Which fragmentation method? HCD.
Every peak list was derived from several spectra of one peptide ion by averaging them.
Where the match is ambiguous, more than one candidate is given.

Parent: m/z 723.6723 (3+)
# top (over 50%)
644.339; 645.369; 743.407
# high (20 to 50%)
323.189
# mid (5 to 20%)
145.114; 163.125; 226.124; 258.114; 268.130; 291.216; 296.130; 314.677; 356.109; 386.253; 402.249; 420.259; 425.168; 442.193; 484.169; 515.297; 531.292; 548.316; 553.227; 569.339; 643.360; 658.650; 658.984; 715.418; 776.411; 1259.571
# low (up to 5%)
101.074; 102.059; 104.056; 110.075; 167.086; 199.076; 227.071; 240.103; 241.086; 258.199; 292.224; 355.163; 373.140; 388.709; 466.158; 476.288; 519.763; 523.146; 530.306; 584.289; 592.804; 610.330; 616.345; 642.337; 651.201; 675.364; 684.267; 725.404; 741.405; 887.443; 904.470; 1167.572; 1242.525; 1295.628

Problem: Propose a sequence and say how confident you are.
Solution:
- [+144.1021]-LQEEVPS[+79.9663]EEQMPQEK[+144.1021] | 99%

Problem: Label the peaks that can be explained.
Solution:
- 226.124: PQ internal
- 240.103: QE-H2O internal
- 258.114: QE internal
- 291.216: y1
- 292.224: y1 M+1
- 314.677: y4-NH3++
- 323.189: y4++
- 355.163: PQE internal
- 386.253: b2
- 388.709: y5++
- 402.249: y2-H2O
- 420.259: y2
- 515.297: b3
- 523.146: PS[+79.9663]EE internal
- 530.306: y3-H2O
- 531.292: y3-NH3
- 548.316: y3
- 616.345: a4
- 644.339: b4
- 645.369: y4
- 651.201: PS[+79.9663]EEQ internal
- 715.418: a5
- 725.404: b5-H2O
- 743.407: b5
- 776.411: y5
- 887.443: y6-NH3
- 904.470: y6
- 1167.572: b9-H3PO4
- 1295.628: b10-H3PO4